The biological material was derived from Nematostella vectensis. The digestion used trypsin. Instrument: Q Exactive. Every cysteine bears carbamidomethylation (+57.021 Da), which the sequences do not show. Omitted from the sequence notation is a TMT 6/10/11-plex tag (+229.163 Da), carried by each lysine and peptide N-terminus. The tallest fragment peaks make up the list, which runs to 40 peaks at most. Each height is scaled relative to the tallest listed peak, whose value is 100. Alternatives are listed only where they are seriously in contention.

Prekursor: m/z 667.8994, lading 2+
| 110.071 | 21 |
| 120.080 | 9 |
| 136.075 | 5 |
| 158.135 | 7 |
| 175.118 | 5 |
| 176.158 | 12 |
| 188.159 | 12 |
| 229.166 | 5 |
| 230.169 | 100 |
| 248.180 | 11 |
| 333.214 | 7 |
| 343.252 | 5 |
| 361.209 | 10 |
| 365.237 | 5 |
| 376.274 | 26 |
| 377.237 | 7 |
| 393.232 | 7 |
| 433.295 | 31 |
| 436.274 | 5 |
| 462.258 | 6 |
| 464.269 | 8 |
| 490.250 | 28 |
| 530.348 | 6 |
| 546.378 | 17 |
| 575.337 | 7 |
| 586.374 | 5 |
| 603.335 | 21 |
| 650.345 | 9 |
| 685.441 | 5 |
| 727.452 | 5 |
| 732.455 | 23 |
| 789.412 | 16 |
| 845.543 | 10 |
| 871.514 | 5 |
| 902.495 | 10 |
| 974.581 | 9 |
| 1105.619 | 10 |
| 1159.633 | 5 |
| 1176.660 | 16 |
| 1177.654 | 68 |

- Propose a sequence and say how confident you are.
  MEIWLGK (confident)

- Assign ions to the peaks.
  230.169 (cleaved tag), 333.214 (a1), 361.209 (b1), 376.274 (y1), 433.295 (y2), 462.258 (a2), 490.250 (b2), 546.378 (y3), 575.337 (a3), 603.335 (b3), 732.455 (y4), 789.412 (b4), 845.543 (y5), 902.495 (b5), 974.581 (y6)

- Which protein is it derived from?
  ZP domain-containing protein (NEMVEDRAFT_v1g210662, A7SDM6), residues 200 to 206.

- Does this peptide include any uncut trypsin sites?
  No.

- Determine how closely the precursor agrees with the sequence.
  Computed m/z 667.8990, giving +0.7 ppm error.